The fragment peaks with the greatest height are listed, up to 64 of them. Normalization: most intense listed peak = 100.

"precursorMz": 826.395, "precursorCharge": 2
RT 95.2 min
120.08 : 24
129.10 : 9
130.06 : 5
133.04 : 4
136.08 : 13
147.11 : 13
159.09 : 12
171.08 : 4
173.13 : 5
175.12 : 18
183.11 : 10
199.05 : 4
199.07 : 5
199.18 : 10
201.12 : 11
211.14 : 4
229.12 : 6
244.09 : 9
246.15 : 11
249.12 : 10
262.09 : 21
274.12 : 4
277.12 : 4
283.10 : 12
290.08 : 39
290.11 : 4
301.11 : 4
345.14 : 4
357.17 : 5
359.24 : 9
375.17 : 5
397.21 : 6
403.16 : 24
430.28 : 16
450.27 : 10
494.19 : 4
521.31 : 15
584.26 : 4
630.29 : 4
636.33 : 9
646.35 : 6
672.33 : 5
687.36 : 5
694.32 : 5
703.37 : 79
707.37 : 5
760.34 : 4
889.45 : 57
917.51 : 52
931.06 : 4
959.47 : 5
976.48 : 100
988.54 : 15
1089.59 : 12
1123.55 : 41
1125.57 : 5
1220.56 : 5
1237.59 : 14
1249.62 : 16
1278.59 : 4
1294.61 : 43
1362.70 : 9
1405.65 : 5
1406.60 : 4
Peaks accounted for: 147.11 = y(1) +K | 450.27 = y(4) +GFV | 521.31 = y(5) +A | 636.33 = y(6) +D | 707.37 = y(7) +A | 917.51 = y(9) +PL | 988.54 = y(10) +A | 1089.59 = y(11) +T | 1249.62 = y(12) +C[Carbamidomethyl] | 1362.70 = y(13) +L | 290.08 = b(2) +C[Carbamidomethyl]E | 403.16 = b(3) +L | 1406.60 = b(13) | 129.10 = y(1)-H2O | 133.04 = a(1) | 262.09 = a(2) | 375.17 = a(3) | 244.09 = internal-DAG | 397.21 = internal-PLAD | 120.08 = immonium F
Top candidate: C[Carbamidomethyl]ELC[Carbamidomethyl]TAPLADAGFVK
Match probability: 99%
Mods: carbamidomethylation on C1 and carbamidomethylation on C4
Monoisotopic mass: 1650.7746 Da
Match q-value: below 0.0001
From protein: LIM domain-containing protein (MEDL_47921, A0A8S3TPM9)
Neutral mass: 1650.775 Da
Residues whose order the peaks leave open: C1-E2, P7-L8, G12-F13

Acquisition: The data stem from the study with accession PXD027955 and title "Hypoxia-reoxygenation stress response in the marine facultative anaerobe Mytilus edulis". Sample: Mytilus edulis. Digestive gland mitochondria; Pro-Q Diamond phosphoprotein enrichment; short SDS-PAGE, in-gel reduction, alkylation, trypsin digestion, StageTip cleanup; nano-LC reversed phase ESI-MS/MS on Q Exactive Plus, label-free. Sample conditions: material: digestive gland mitochondria; extract: phosphoprotein enrichment; treatment: hypoxia-reoxygenation (10 min anoxia, 15 min reoxygenation). The digestion used trypsin.